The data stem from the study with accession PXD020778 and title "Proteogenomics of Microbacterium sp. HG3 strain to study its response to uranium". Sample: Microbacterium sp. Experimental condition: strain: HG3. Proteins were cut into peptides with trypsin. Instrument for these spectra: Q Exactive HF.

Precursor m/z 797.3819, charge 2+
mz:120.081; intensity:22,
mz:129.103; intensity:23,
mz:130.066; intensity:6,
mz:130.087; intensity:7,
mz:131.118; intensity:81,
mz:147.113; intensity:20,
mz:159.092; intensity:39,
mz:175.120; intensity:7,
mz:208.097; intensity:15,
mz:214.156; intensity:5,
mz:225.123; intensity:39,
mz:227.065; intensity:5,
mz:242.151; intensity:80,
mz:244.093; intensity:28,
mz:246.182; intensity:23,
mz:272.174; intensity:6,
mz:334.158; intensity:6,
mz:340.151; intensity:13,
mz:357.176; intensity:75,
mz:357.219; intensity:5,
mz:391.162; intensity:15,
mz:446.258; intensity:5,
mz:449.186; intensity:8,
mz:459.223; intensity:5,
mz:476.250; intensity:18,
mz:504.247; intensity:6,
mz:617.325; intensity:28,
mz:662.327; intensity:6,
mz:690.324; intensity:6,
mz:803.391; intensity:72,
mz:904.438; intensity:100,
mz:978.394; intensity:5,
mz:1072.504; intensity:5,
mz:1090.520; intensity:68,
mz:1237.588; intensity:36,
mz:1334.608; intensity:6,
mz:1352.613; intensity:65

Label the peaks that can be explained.
147.11 y1
246.18 y2
446.26 y4
617.33 y6
803.39 y8
904.44 y9
1090.52 y10
1237.59 y11
1352.61 y12
242.15 b2
357.18 b3
504.25 b4
690.32 b5
129.10 y1-H2O
130.09 y1-NH3
357.22 y3-H2O
1072.50 y10-H2O
1334.61 y12-H2O
225.12 b2-NH3
340.15 b3-NH3
214.16 a2
476.25 a4
662.33 a5
244.09 internal-QD
334.16 internal-FW
391.16 internal-QDF
449.19 internal-DFW
120.08 Imm-F
159.09 Imm-W

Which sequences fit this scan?
LQDFWTGEGNAEVK (confident)

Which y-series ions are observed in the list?
y1, y2, y4, y6, y8, y9, y10, y11 and y12.

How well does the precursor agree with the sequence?
The expected m/z is 797.3808, making the error +1.4 ppm.

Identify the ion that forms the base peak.
That peak, m/z 904.438, is y9: the last 9 residues (TGEGNAEVK), charge 1+.

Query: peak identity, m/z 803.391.
m/z 803.391 = y8; the last 8 residues (GEGNAEVK), charge 1+.